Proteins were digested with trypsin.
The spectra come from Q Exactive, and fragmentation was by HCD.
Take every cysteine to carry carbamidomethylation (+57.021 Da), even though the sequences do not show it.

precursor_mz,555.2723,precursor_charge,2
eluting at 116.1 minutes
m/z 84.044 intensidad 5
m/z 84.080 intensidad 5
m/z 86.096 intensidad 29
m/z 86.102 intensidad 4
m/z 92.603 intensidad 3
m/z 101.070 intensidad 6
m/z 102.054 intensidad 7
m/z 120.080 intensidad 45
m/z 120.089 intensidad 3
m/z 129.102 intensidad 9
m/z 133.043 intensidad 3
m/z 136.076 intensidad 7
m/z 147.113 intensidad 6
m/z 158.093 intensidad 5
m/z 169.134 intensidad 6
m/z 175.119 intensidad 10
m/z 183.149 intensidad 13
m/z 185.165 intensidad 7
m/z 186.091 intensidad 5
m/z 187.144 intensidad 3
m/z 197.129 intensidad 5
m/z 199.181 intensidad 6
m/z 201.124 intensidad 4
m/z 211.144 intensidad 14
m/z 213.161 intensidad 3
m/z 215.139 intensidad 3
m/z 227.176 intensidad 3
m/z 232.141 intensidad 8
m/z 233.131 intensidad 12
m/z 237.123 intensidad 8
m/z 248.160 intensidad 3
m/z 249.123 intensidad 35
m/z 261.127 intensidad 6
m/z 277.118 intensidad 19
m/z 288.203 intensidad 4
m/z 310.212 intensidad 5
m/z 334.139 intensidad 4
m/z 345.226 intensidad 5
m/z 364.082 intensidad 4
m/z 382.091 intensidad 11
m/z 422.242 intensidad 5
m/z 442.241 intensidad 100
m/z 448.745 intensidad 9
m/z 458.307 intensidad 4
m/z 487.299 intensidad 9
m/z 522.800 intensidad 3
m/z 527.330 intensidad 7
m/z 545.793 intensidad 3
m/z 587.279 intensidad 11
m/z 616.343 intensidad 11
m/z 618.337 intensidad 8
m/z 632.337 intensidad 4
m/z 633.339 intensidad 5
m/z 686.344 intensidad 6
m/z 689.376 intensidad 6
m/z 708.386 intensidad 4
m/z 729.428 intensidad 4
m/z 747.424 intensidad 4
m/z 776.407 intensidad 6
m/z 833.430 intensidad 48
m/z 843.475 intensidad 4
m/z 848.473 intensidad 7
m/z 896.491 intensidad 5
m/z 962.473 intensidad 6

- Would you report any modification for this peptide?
  No.

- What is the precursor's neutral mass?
  That works out to 1108.530 Da: (m/z − 1.00728) × 2.

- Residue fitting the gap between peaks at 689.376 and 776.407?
  Here the gap is 87.031, a match for serine (S) with its residue mass of 87.032.

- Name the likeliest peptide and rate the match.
  FEGSACLLGR (probable)

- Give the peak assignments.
  84.044  E-H2O immonium
86.096  L/I immonium
102.054  E immonium
120.080  F immonium
133.043  C(cam) immonium
158.093  y1-NH3
175.119  y1
232.141  y2
249.123  a2
277.118  b2
334.139  b3
345.226  y3
458.307  y4
618.337  y5
689.376  y6
776.407  y7
833.430  y8
962.473  y9

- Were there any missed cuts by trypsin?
  Missed sites: 0.

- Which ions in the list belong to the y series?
  y1, y2, y3, y4, y5, y6, y7, y8 and y9.

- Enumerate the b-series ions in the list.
  b2 and b3.